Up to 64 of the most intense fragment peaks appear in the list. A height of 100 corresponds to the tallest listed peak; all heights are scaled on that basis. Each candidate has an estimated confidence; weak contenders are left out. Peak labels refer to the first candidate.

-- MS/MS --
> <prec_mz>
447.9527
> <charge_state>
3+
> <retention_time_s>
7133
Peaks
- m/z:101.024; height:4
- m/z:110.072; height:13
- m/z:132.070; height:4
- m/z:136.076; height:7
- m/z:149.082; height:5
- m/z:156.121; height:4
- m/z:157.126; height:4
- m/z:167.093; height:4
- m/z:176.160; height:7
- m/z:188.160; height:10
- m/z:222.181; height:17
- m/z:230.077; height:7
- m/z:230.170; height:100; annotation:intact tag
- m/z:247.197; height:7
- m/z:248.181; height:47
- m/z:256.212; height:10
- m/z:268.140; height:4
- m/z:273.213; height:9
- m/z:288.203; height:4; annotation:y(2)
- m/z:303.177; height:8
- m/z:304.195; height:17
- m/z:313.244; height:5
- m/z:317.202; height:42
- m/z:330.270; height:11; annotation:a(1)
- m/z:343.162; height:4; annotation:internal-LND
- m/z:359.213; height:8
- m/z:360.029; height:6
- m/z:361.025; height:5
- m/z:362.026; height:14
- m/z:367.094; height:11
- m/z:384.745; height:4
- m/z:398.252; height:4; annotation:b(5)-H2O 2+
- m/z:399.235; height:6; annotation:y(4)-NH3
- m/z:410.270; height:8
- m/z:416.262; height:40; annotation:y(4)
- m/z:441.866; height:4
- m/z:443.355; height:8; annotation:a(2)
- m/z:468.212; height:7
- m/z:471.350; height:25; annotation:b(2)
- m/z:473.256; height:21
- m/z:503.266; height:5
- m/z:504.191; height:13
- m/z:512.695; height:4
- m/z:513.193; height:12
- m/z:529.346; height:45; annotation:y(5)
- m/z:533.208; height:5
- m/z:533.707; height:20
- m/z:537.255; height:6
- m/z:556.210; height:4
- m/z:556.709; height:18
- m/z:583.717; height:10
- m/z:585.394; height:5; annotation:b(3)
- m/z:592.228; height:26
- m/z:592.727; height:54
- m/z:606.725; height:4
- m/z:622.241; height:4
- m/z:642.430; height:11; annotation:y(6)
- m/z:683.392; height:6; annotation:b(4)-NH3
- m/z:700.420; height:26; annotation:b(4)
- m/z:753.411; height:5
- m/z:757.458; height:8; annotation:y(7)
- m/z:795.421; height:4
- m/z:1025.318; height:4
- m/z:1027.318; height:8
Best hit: K[TMT6plex]LNDLLAGLR (prob. 0.50); alternatively K[TMT6plex]LNLDLAGLR (prob. 0.15)
The order of two neighbouring residues is in doubt.

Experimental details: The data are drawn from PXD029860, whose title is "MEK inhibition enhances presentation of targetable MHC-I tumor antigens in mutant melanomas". The material is from Homo sapiens. MHC-I peptide immunoprecipitation from melanoma cell lines treated with MEK inhibitors (binimetinib or trametinib), multiplexed quantitative LC-MS/MS on Orbitrap Q Exactive HF-X or Orbitrap Exploris 480. Sample conditions: strain: SK-MEL-5; material: melanoma cells. The proteins underwent trypsin digestion. Spectra from Orbitrap Exploris 480, fragmentation method HCD.